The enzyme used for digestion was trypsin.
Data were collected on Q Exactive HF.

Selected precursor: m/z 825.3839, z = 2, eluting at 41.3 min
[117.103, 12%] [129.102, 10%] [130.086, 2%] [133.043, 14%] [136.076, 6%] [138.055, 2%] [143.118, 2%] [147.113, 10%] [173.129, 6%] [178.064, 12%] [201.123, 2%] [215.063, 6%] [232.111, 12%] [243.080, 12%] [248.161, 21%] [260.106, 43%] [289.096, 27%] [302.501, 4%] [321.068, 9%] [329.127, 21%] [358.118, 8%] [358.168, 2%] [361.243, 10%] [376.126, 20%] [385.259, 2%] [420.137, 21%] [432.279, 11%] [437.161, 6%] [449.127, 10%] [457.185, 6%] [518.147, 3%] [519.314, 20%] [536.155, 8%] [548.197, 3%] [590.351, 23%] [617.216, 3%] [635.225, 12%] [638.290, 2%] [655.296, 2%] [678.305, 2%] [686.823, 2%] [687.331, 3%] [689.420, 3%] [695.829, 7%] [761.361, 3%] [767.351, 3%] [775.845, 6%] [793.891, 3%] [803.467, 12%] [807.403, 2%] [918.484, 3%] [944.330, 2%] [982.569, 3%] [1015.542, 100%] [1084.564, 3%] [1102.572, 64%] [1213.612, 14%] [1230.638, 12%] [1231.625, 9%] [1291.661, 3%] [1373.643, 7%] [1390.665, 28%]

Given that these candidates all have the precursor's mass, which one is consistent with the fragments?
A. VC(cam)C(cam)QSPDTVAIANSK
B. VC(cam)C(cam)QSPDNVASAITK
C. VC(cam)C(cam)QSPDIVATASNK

B fits best.

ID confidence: very high
What each peak is: {"129.102": "y1-H2O", "130.086": "y1-NH3", "133.043": "imm C(cam)", "147.113": "y1", "232.111": "a2", "248.161": "y2", "260.106": "b2", "289.096": "internal C(cam)Q", "321.068": "internal C(cam)C(cam)", "358.118": "internal C(cam)QS-H2O", "361.243": "y3", "376.126": "internal C(cam)QS", "420.137": "b3", "432.279": "y4", "449.127": "internal C(cam)C(cam)Q", "519.314": "y5", "536.155": "internal C(cam)C(cam)QS", "548.197": "b4", "590.351": "y6", "617.216": "b5-H2O", "635.225": "b5", "686.823": "y13-H2O^2", "687.331": "y13-NH3^2", "689.420": "y7", "695.829": "y13^2", "775.845": "y14^2", "803.467": "y8", "918.484": "y9", "944.330": "b8-NH3", "1015.542": "y10", "1084.564": "y11-H2O", "1102.572": "y11", "1213.612": "y12-NH3", "1230.638": "y12", "1373.643": "y13-NH3", "1390.665": "y13"}